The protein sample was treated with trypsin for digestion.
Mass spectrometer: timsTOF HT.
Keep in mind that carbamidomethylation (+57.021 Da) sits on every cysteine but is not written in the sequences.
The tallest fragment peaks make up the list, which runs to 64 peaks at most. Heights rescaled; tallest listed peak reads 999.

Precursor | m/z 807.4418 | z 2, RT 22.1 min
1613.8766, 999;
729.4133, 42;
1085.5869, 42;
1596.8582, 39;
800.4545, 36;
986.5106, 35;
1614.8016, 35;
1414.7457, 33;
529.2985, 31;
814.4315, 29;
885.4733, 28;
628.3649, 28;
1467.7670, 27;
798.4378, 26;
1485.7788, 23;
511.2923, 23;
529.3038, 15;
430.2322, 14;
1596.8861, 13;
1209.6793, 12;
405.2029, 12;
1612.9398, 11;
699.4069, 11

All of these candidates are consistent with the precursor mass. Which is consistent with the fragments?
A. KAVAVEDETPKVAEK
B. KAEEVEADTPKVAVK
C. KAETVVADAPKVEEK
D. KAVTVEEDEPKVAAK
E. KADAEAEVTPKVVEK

The answer is C. Matches among the b and y ions: 3 for A, 4 for B, 15 for C, 5 for D and 3 for E.

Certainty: very high
Annotation: 405.2029 (y3+), 430.2322 (b4+), 511.2923 (b5-H2O+), 529.2985 (b5+), 628.3649 (b6+), 699.4069 (b7+), 729.4133 (y6+), 798.4378 (precursor-H2O++), 800.4545 (y7+), 814.4315 (b8+), 885.4733 (b9+), 986.5106 (y9+), 1085.5869 (y10+), 1209.6793 (b12+), 1414.7457 (y13+), 1467.7670 (b14+), 1485.7788 (y14+), 1613.8766 (precursor+)